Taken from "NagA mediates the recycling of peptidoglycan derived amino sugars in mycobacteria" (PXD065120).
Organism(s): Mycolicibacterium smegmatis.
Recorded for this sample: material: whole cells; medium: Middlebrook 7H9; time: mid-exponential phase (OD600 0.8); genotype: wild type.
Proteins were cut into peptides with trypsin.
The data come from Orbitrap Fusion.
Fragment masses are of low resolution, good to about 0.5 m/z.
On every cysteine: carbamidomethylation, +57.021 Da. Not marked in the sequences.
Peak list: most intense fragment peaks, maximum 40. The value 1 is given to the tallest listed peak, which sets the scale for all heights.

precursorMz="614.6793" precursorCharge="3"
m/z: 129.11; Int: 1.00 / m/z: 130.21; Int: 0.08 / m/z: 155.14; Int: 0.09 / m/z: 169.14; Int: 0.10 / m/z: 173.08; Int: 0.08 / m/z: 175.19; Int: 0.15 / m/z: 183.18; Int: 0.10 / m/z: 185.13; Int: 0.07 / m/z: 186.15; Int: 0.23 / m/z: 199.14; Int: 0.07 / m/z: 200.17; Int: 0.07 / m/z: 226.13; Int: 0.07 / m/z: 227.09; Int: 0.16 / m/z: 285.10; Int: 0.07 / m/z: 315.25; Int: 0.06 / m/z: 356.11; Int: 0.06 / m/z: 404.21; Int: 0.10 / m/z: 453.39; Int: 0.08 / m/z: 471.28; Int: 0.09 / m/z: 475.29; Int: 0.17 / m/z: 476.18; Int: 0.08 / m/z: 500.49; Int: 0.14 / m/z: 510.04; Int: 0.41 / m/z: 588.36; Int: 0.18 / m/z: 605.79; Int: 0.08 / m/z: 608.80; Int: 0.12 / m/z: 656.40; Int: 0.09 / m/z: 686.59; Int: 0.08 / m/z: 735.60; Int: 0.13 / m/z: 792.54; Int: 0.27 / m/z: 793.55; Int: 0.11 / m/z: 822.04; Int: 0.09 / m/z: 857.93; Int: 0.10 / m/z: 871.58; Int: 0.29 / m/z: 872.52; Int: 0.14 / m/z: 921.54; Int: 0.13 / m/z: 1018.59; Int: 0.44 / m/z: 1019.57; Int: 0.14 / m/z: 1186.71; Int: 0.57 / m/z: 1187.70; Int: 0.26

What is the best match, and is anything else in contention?
KATAVGKPAPEGFLAAASR 99%

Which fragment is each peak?
175.19,y1
404.21,y4
475.29,y5
588.36,y6
792.54,y8
921.54,y9
1018.59,y10
510.04,y10^2+
1186.71,y12
686.59,y14^2+
822.04,y17^2+
857.93,y18^2+
200.17,b2
471.28,b5
656.40,b7
315.25,y3-H2O
183.18,b2-NH3
453.39,b5-H2O
608.80,parent-H2O^3+
793.55,y8 isotope
1019.57,y10 isotope
1187.70,y12 isotope